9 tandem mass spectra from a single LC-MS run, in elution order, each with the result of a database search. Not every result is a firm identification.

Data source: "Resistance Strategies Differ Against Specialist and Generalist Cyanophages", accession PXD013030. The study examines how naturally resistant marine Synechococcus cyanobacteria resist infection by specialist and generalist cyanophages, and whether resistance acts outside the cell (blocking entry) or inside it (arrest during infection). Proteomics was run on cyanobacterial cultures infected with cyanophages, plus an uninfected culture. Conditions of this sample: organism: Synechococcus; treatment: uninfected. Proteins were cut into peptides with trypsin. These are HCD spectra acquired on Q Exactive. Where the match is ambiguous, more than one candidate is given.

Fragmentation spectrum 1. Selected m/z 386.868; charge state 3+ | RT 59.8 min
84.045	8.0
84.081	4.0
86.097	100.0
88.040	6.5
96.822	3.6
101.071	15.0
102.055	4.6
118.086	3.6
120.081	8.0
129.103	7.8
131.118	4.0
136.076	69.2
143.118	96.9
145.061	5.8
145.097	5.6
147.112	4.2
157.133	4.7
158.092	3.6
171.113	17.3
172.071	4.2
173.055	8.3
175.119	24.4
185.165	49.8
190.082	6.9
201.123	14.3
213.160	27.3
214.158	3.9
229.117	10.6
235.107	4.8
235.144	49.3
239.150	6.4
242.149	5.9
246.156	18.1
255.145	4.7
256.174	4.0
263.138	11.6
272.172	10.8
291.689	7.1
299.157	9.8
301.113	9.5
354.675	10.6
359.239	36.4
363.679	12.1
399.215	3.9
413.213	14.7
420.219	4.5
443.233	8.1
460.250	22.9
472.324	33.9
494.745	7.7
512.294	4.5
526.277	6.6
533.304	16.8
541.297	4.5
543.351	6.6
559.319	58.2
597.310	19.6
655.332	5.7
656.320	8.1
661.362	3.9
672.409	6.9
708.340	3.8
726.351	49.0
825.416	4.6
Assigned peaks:
- 175.119: y1 +R
- 597.310: y4 +DH[+57.0215]L
- 299.157: y4^2+
- 726.351: y5 +E
- 363.679: y5^2+
- 420.219: y6^2+ +I
- 158.092: y1-NH3
- 708.340: y5-H2O
- 354.675: y5-H2O^2+
- 145.097: a2
- 84.045: imm E-H2O
- 86.097: imm L/I
- 88.040: imm D
- 102.055: imm E
- 120.081: imm F
Putative peptide: ATFIEDH[+57.0215]LR
Confidence: 50%
Alternatives: ATFIED[+57.0215]HLR (prob. 15%)
These differ only in where the modification sits.

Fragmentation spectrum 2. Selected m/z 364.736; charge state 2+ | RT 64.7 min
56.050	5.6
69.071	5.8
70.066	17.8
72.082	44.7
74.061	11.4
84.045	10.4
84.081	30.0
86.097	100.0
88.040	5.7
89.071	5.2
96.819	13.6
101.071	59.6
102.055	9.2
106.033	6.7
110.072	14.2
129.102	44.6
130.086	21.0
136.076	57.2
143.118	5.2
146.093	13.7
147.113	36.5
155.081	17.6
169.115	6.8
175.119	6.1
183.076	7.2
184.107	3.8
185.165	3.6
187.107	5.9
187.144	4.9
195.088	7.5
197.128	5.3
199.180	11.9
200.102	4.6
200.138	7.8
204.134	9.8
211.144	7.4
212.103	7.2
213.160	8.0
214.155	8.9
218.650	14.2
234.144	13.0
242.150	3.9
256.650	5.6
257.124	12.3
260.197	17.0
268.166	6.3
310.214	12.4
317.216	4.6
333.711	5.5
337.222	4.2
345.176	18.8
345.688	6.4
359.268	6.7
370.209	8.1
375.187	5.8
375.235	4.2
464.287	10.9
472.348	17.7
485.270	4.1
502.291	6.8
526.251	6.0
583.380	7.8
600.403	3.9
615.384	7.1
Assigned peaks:
- 147.113: y1 +K
- 260.197: y2 +L
- 359.268: y3 +V
- 600.403: y6 +AVA
- 200.102: b2 +[+57.0215]-AA
- 370.209: b4 +VA
- 129.102: y1-H2O
- 130.086: y1-NH3
- 583.380: y6-NH3
- 101.071: a1
- 242.150: int(AVA)
- 72.082: imm V
- 84.081: imm K-NH3
- 86.097: imm L/I
Putative peptide: [+57.0215]-AAVAVLK
Confidence: 85%
Alternatives: none found
Backbone bonds with an ion: 5 of 6
Order taken from the database: V3-A4

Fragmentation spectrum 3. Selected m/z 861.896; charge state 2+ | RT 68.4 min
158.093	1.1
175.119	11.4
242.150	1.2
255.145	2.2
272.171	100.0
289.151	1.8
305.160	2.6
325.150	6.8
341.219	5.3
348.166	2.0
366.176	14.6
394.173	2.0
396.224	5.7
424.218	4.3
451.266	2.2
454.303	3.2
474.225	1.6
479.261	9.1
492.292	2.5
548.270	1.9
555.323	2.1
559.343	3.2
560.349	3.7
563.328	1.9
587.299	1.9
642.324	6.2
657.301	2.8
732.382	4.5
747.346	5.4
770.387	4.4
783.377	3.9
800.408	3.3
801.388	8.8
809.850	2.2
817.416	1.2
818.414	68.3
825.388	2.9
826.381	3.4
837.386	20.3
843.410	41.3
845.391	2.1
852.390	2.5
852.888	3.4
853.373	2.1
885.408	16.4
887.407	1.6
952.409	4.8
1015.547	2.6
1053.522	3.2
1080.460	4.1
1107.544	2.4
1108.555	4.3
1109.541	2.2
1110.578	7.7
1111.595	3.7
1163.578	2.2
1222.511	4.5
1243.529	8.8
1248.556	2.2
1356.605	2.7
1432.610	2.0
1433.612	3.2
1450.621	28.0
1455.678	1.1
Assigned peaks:
- 175.119: y1 +R
- 272.171: y2 +P
- 474.225: y4 +SD
- 837.386: y7 +PHE
- 952.409: y8 +D
- 1080.460: y9 +Q
- 1243.529: y10 +Y
- 1356.605: y11 +L
- 747.346: y12^2+ +H
- 366.176: b3 +IDH
- 479.261: b4 +L
- 642.324: b5 +Y
- 770.387: b6 +Q
- 885.408: b7 +D
- 1248.556: b10 +PHE
- 1450.621: b12 +SD
- 158.093: y1-NH3
- 255.145: y2-NH3
- 348.166: b3-H2O
- 1432.610: b12-H2O
- 451.266: a4
- 852.390: prec-H2O^2+
- 852.888: prec-NH3^2+
- 1433.612: b12-H2O iso1
Putative peptide: IDHLYQDPHESDPR isolated at M+1
Confidence: 99%
Alternatives: none found
Backbone bonds with an ion: 9 of 13
Order taken from the database: I1-D2, P8-E10, S11-D12

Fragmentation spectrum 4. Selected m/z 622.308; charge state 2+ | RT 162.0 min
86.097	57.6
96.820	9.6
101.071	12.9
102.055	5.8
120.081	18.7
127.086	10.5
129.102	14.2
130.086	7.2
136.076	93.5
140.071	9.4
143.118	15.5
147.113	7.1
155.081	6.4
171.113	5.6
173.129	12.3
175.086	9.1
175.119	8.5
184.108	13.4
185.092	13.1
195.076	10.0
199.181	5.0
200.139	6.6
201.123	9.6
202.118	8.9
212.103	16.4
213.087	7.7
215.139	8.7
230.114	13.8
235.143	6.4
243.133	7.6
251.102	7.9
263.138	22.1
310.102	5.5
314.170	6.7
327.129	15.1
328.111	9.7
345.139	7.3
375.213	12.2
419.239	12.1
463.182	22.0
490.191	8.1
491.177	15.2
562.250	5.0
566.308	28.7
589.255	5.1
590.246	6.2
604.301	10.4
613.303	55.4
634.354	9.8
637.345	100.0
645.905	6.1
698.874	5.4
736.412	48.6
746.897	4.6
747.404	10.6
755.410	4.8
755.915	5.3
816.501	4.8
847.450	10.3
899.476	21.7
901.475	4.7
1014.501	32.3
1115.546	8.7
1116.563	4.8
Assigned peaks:
- 263.138: y2 +PF
- 419.239: y3 +R
- 566.308: y4 +F
- 637.345: y5 +A
- 736.412: y6 +V
- 899.476: y7 +Y
- 1014.501: y8 +D
- 1115.546: y9 +T
- 230.114: b2 +QT
- 345.139: b3 +D
- 212.103: b2-H2O
- 213.087: b2-NH3
- 327.129: b3-H2O
- 328.111: b3-NH3
- 490.191: b4-H2O
- 491.177: b4-NH3
- 589.255: b5-H2O
- 590.246: b5-NH3
- 101.071: a1
- 202.118: a2
- 613.303: prec-H2O^2+
- 143.118: int(VA-CO)
- 171.113: int(VA)
- 375.213: int(AFR)
- 120.081: imm F
- 136.076: imm Y
Putative peptide: QTDYVAFRPF
Confidence: 99%
Alternatives: none found
Backbone bonds with an ion: 8 of 9
Peptide ends: one end was not made by the enzyme
Order taken from the database: P9-F10

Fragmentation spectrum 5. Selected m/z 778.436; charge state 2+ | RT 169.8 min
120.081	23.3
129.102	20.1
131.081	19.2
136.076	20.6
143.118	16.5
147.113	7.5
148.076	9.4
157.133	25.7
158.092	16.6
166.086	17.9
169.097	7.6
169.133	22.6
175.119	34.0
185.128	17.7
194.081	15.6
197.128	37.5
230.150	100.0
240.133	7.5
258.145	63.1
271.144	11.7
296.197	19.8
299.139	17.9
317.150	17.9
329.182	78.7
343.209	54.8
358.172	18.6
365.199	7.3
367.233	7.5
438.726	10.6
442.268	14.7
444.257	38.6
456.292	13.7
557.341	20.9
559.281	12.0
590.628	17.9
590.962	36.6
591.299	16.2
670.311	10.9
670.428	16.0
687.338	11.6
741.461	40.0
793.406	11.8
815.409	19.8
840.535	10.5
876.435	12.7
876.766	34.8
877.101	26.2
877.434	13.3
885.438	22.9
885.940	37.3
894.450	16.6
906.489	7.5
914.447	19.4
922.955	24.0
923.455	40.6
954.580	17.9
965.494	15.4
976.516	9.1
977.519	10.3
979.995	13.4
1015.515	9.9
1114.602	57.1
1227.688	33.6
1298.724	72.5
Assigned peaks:
- 175.119: y1 +R
- 343.209: y3 +PA
- 456.292: y4 +I
- 557.341: y5 +T
- 670.428: y6 +L
- 741.461: y7 +A
- 840.535: y8 +V
- 954.580: y9 +N
- 1114.602: y10 +C[+57.0215]
- 1227.688: y11 +I
- 1298.724: y12 +A
- 258.145: b2 +[+57.0215]-TV
- 329.182: b3 +A
- 442.268: b4 +I
- 815.409: b7 +C[+57.0215]NV
- 158.092: y1-NH3
- 240.133: b2-H2O
- 131.081: a1
- 230.150: a2
- 157.133: int(AI-CO)
- 169.097: int(PA)
- 185.128: int(AI)
Putative peptide: [+57.0215]-TVAIC[+57.0215]NVALTIPAR
Confidence: 60%
Alternatives: none found

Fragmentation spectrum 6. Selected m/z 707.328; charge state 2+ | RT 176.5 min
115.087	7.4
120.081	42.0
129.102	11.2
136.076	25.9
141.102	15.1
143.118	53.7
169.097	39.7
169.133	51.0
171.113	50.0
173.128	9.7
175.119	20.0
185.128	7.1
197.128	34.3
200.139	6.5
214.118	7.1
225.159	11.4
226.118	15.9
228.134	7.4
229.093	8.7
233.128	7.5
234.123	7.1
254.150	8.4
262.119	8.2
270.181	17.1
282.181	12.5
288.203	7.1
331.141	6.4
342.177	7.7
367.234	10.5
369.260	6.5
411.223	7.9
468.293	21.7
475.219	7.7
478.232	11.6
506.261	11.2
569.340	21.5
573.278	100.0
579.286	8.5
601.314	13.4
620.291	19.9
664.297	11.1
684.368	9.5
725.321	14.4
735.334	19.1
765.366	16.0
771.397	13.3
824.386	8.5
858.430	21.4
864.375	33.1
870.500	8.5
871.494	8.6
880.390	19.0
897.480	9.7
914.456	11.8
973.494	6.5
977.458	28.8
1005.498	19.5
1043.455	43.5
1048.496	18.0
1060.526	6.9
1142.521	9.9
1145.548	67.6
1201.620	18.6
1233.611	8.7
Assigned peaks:
- 175.119: y1 +R
- 579.286: y4 +FQE
- 765.366: y5 +W
- 880.390: y6 +D
- 1043.455: y7 +Y
- 1142.521: y8 +V
- 620.291: y9^2+ +P
- 120.081: imm F
- 136.076: imm Y
Putative peptide: SSPVYDWFQER
Confidence: 95%
Alternatives: none found
Backbone bonds with an ion: 7 of 10
Peptide ends: one end was not made by the enzyme
Order taken from the database: F8-E10

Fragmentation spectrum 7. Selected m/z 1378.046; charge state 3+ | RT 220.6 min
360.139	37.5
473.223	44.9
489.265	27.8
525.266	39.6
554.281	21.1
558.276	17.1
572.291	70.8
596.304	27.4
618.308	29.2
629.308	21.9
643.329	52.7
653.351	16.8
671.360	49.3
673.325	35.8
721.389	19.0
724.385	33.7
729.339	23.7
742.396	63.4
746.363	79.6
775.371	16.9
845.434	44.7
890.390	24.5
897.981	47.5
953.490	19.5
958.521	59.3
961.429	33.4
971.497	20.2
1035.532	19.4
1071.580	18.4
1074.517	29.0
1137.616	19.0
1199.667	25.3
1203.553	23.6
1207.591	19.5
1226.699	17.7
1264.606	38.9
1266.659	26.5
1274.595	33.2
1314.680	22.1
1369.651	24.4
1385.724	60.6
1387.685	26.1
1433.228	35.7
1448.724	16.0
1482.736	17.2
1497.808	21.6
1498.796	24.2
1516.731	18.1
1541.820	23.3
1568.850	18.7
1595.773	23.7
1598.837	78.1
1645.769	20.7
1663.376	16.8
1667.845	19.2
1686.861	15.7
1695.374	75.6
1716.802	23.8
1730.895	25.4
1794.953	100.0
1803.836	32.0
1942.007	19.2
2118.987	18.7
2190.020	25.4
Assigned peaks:
- 489.265: y5
- 618.308: y6 +E
- 746.363: y7 +Q
- 845.434: y8 +V
- 958.521: y9 +L
- 1199.667: y11 +QI
- 1314.680: y12 +D
- 1385.724: y13 +A
- 1541.820: y15 +GV
- 1598.837: y16 +G
- 1794.953: y18 +PV
- 897.981: y18^2+
- 1942.007: y19 +M[+15.9949]
- 971.497: y19^2+
- 1035.532: y20^2+ +Q
- 1433.228: y28^2+
- 1695.374: y33^2+
- 1730.895: y34^2+ +A
- 360.139: b3 +TEE
- 473.223: b4 +I
- 572.291: b5 +V
- 671.360: b6 +V
- 742.396: b7 +A
- 1137.616: b11
- 1266.659: b12 +E
- 729.339: y7-NH3
- 1686.861: y33-NH3^2+
- 554.281: b5-H2O
- 653.351: b6-H2O
- 724.385: b7-H2O
- 525.266: int(PGQLE)
Putative peptide: TEEIVVAPGQLEPVGSVQDIQM[+15.9949]PVGGVADQILVQEGDAVK isolated at M+1
Confidence: 99%
Alternatives: none found
Backbone bonds with an ion: 20 of 39
Order taken from the database: T1-E3, P8-L11, P13-I20, P23-V24, G26-V27, Q30-I31, G36-K40

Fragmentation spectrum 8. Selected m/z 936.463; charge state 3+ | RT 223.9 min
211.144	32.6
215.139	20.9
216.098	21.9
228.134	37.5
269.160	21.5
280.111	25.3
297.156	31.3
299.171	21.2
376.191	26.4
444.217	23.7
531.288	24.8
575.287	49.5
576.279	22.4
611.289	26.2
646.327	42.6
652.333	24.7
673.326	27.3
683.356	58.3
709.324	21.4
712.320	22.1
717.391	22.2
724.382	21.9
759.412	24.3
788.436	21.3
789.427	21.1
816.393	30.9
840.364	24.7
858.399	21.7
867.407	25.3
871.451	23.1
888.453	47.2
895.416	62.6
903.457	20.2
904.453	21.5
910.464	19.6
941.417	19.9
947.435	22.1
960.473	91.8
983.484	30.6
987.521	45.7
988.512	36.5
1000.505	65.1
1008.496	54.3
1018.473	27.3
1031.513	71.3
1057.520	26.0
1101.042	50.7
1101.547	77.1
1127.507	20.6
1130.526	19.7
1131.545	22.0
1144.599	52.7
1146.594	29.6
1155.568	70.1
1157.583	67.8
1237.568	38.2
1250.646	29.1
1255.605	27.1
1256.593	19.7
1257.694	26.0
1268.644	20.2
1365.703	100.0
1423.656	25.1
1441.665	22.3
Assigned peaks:
- 652.333: y6
- 895.416: y8 +NE
- 1008.496: y9 +I
- 1155.568: y10 +F
- 1268.644: y11 +L
- 1365.703: y12 +P
- 683.356: y12^2+
- 216.098: b3 +GGT
- 1441.665: b14
- 1250.646: y11-H2O
- 297.156: b4-H2O
- 1237.568: b13-H2O
- 1423.656: b14-H2O
Putative peptide: GGTVPLQADEGETWPLFINEAAYAEK isolated at M+1
Confidence: 90%
Alternatives: none found
Backbone bonds with an ion: 7 of 25
Order taken from the database: G1-T3, V4-W14, N19-E20, A21-K26

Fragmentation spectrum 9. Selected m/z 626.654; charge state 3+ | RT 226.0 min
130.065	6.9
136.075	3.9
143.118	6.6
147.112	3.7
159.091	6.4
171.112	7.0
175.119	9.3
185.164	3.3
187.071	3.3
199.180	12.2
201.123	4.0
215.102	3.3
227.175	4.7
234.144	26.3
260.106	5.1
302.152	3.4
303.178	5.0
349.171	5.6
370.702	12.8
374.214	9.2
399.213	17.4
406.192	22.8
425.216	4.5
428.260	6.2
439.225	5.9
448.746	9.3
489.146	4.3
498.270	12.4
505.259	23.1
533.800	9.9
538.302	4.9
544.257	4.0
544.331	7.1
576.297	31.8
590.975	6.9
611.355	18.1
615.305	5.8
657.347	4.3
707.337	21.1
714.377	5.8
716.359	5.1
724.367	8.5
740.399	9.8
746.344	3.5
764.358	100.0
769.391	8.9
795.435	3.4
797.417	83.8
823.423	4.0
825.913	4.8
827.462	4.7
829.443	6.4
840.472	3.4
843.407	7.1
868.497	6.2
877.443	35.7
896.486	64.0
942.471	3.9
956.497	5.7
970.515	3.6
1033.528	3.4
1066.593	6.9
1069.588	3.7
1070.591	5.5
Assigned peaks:
- 147.112: y1 +K
- 234.144: y2 +S
- 349.171: y3 +D
- 406.192: y4 +G
- 505.259: y5 +V
- 576.297: y6 +A
- 707.337: y7 +M
- 764.358: y8 +G
- 877.443: y9 +I
- 439.225: y9^2+
- 1033.528: y11 +GV
- 302.152: b2 +[+57.0215]-MI
- 746.344: y8-H2O
- 260.106: int(GMA)
Putative peptide: [+57.0215]-MIPGFIEGVIGMAVGDSK
Confidence: 70%
Alternatives: none found